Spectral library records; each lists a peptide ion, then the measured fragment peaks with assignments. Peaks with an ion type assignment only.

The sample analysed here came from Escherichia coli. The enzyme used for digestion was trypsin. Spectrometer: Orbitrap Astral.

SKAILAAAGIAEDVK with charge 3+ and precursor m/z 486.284
147.112	252	y1
246.180	570	y2
490.250	357	y4
561.287	999	y5
584.375	511	b6
655.411	399	b7
731.392	771	y7
Probability: 99%

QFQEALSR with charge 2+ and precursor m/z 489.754
120.080	378	immonium F
248.139	203	a2
262.150	283	y2
375.234	200	y3
387.165	222	b3-NH3
446.271	347	y4
480.747	999	prec-H2O++
575.313	495	y5
686.344	200	y6-NH3
703.371	322	y6
Probability: 99%

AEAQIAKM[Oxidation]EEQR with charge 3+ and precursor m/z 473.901
173.092	933	a2
175.119	86	y1
183.076	154	b2-H2O
200.103	511	int. AQ
200.139	62	int. AK
201.087	857	b2
272.124	94	b3
303.177	207	y2
313.186	158	int. AQI
418.699	209	y6++
422.219	87	y7-CH4SO++
432.220	77	y3
454.218	287	y7++
478.761	125	y8-CH4SO++
510.760	423	y8++
561.262	117	y4
565.784	127	y9-H2O++
566.276	288	y9-NH3++
574.789	162	y9++
578.309	427	y10-CH4SO++
610.307	999	y10++
642.828	132	y11-CH4SO++
644.299	164	y5-CH4SO
665.823	85	y11-H2O++
666.325	108	y11-H2O++ 13C
674.828	221	y11++
708.297	208	y5
772.395	78	y6-CH4SO
836.393	135	y6
843.430	107	y7-CH4SO
907.430	226	y7
Probability: 99%